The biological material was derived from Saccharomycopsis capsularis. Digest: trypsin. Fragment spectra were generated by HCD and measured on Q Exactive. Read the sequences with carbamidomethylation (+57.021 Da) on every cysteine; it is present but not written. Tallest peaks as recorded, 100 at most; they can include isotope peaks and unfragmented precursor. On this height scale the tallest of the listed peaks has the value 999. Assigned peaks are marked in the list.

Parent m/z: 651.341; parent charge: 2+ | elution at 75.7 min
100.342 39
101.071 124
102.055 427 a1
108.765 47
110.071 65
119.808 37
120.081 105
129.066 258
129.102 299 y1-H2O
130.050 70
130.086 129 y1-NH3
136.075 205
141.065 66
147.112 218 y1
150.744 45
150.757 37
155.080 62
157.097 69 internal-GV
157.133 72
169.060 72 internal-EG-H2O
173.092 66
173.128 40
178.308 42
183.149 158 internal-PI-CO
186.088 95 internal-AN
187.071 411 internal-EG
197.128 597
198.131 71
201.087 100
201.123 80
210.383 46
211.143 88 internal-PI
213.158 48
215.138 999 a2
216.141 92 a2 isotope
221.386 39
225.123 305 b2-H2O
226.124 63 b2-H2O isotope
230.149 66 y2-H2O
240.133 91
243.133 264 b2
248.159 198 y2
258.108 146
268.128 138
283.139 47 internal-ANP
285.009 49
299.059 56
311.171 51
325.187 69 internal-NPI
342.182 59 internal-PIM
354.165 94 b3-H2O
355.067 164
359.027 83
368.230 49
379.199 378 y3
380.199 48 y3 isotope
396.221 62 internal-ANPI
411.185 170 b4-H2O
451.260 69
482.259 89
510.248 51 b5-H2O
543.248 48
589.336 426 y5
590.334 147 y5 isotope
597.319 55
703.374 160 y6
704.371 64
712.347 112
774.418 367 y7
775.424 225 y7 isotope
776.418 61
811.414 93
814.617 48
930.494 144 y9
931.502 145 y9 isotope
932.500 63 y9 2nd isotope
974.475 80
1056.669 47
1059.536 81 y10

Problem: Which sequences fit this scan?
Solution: ELEGVANPIMTK [99%]